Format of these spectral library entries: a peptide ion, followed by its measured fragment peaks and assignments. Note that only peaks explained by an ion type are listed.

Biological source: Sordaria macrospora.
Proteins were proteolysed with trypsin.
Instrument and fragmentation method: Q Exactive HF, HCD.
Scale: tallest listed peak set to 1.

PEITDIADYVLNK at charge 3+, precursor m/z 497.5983
[129.103,0.37] y1-H2O, [130.087,0.09] y1-NH3, [136.076,0.76] immonium Y, [147.113,0.17] y1
[185.165,0.05] int VL-CO, [199.108,0.26] a2, [209.093,0.05] b2-H2O, [213.159,0.05] int VL
[215.139,0.03] int IT, [227.103,0.86] b2, [228.134,0.06] int LN, [235.144,0.14] int YV-CO
[244.129,0.15] y2-NH3, [251.103,0.27] int DY-CO, [261.157,0.51] y2, [263.139,0.06] int YV
[279.097,0.32] int DY, [330.167,0.09] int ITD, [340.187,0.34] b3, [350.135,0.11] int ADY
[357.211,0.06] y3-NH3, [374.240,0.52] y3, [378.167,0.19] int DYV, [423.222,0.12] b4-H2O
[441.235,0.10] b4, [449.205,0.03] int ADYV, [473.310,0.30] y4, [538.250,0.24] b5-H2O
[556.262,1.00] b5, [636.374,0.23] y5, [641.348,0.11] a6, [651.335,0.03] b6-H2O
[669.346,0.11] b6, [733.390,0.03] y6-H2O, [751.398,0.24] y6, [822.429,0.06] y7
Probability correct: 0.99

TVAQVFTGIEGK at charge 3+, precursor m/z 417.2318
[101.072,0.10] immonium Q, [120.081,1.00] immonium F, [129.103,0.18] y1-H2O, [130.086,0.03] y1-NH3
[143.118,0.11] int VA-CO, [147.113,0.06] y1, [171.113,0.06] int VA, [173.129,0.67] a2
[183.114,0.03] b2-H2O, [186.124,0.02] y2-H2O, [200.104,0.25] int AQ, [201.123,0.26] b2
[204.135,0.21] y2, [244.165,0.02] a3, [254.150,0.06] b3-H2O, [272.161,0.08] b3
[299.172,0.06] int VAQ, [315.167,0.20] y3-H2O, [333.177,0.13] y3, [382.209,0.02] b4-H2O
[400.220,0.12] b4, [446.260,0.06] y4, [481.280,0.02] b5-H2O, [499.288,0.05] b5
[503.285,0.16] y5, [604.332,0.17] y6, [733.384,0.05] y7-H2O, [751.400,0.05] y7
[832.460,0.05] y8-H2O
Probability correct: 0.99